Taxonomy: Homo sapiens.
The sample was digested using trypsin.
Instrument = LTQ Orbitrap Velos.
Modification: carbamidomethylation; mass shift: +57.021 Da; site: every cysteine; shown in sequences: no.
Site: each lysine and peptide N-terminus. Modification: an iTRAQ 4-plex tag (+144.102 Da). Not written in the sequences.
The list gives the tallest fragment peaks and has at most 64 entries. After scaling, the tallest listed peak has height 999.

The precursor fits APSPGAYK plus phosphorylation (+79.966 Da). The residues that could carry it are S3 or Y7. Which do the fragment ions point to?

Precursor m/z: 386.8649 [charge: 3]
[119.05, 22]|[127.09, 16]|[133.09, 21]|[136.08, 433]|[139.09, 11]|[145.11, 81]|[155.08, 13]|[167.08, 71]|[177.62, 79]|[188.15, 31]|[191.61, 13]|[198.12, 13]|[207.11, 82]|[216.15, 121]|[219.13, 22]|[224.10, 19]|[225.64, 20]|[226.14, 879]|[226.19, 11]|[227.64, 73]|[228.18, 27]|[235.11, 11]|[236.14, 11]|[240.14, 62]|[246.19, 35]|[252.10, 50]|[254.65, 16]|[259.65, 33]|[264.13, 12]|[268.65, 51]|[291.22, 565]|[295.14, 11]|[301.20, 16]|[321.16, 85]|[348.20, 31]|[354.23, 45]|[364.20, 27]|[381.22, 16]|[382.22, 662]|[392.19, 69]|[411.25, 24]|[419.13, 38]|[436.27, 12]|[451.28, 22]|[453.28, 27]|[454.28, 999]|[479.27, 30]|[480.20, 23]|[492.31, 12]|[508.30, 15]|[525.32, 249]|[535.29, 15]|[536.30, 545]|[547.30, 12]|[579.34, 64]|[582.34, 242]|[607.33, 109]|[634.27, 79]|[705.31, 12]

Localization to S3 is in line with y2 at 454.28, y3 at 525.32 and y4 at 582.34; localization to Y7 is not. The modification is located at S3, i.e. APS[+79.9663]PGAYK.

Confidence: almost certain
Ions assigned: 127.09 int. PG-CO | 136.08 imm. Y | 145.11 whole tag | 155.08 int. PG | 188.15 a1 | 207.11 int. AY-CO | 216.15 b1 | 219.13 y2-NH3(2+) | 227.64 y2(2+) | 235.11 int. AY | 291.22 y1 | 382.22 b3-H3PO4 | 419.13 int. PS[+79.9663]PG | 436.27 y2-H2O | 454.28 y2 | 479.27 b4-H3PO4 | 480.20 b3 | 525.32 y3 | 536.30 b5-H3PO4 | 582.34 y4 | 607.33 b6-H3PO4 | 634.27 b5 | 705.31 b6